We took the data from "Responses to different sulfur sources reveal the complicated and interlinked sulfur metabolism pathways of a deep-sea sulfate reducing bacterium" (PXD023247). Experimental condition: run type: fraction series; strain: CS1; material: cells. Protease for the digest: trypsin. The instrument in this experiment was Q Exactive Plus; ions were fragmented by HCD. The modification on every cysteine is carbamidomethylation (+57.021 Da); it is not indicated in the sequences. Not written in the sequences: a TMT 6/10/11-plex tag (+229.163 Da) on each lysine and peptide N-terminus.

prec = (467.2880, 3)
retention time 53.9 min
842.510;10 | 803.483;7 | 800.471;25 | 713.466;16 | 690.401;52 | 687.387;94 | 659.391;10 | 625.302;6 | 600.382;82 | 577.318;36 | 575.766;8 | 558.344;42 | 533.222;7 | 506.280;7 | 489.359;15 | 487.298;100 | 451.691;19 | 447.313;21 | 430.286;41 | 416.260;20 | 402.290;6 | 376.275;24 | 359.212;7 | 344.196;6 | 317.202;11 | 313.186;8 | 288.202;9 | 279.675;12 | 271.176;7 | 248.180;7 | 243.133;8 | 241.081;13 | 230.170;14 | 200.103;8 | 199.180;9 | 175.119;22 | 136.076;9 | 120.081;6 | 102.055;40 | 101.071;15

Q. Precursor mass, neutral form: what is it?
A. 1398.842 Da, the result of (m/z minus 1.00728) times 3.

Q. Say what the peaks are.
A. y1 (175.119), y2 (288.202), y3 (416.260), y4 (487.298), y5 (600.382), y6 (713.466), y7 (842.510), b1 (317.202), b2 (430.286), b3 (558.344), b4 (687.387), b5 (800.471), y2-NH3 (271.176), a2 (402.290), a4 (659.391), int AQ (200.103), int EL (243.133), int IAQ (313.186), immonium Q (101.071), immonium E (102.055), tag ion (230.170)

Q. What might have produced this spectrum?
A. SLQELIAQLR 99%